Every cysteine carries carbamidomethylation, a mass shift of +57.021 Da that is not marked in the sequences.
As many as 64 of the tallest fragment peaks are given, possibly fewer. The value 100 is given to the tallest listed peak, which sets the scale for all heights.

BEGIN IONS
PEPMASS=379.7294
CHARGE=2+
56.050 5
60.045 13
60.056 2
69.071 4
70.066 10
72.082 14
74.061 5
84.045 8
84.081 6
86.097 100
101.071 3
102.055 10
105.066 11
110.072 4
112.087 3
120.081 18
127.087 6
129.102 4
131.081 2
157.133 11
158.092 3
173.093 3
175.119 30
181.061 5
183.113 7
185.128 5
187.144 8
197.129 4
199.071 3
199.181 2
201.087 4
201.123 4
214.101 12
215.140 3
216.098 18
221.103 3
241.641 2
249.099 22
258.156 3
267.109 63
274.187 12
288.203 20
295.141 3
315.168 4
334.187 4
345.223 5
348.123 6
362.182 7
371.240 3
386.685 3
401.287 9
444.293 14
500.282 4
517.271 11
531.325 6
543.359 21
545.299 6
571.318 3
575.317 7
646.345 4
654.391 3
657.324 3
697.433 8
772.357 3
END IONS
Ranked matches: {"SQVVGLR": "good, 95%"}
Mods: none
Chemical formula: C32H59N11O10
Mass error: -0.5 ppm
Intensity explained: 43%
Order taken from the database: S1-Q2
Assigned peaks:
- 60.05: a(1)
- 72.08: immonium V
- 84.05: immonium Q-17
- 86.10: immonium L/I
- 101.07: immonium Q
- 112.09: immonium R-17
- 158.09: y(1)-17
- 175.12: y(1)
- 199.07: b(2)-17
- 216.10: b(2)
- 288.20: y(2)
- 315.17: b(3)
- 345.22: y(3)
- 444.29: y(4)
- 543.36: y(5)
- 654.39: y(6)-17

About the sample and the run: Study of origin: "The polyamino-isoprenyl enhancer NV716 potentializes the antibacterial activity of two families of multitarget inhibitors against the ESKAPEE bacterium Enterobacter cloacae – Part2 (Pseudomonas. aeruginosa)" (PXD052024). Taxon: Pseudomonas aeruginosa BWHPSA046. Sample details: strain: PAO1; material: total cell lysate; extract: streptavidin enrichment of desthiobiotin-clicked proteins. Protease: trypsin. MS used: Q Exactive Plus. Where isotope peaks gave a fragment's charge, it was converted to its singly charged m/z.